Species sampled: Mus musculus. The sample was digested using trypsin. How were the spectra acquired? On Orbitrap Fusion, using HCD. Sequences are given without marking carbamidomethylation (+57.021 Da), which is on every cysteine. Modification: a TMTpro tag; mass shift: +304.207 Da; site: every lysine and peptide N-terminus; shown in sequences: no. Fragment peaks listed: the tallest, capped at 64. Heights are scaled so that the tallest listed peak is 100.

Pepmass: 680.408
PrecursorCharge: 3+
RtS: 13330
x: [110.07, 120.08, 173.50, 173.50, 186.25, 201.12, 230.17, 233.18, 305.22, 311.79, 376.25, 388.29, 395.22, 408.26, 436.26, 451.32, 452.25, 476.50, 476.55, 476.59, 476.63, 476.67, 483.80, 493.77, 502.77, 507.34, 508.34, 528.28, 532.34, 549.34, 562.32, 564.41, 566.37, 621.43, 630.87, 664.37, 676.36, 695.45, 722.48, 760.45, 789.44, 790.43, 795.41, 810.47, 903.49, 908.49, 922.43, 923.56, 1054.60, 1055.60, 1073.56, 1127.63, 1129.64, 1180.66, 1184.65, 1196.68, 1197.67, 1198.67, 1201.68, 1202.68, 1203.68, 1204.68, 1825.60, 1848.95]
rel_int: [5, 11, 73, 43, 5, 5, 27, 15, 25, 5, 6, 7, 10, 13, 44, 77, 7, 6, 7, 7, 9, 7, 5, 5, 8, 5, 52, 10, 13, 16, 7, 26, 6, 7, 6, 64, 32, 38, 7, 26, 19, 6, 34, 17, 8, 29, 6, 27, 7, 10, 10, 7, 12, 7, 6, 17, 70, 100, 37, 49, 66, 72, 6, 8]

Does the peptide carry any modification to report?
No, nothing to report.

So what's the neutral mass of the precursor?
2038.202 Da, from (m/z − 1.00728) × 3.

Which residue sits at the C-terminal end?
That is lysine (K).

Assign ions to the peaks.
305.22 [cleaved tag]; 451.32 [y1]; 508.34 [y2]; 562.32 [b3]; 621.43 [y3]; 676.36 [b4]; 722.48 [y4]; 789.44 [b5]; 903.49 [b6]; 1073.56 [b8-H2O]

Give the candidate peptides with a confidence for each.
- EAGNINTSLLTLGK, confident

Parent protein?
Kinesin-like protein KIF20B (Kif20b, Q80WE4), residues 398 to 411.

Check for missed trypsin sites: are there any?
None were missed.

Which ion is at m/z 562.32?
The annotation at m/z 562.32 is b3, which stands for the first 3 residues (EAG), charge 1+.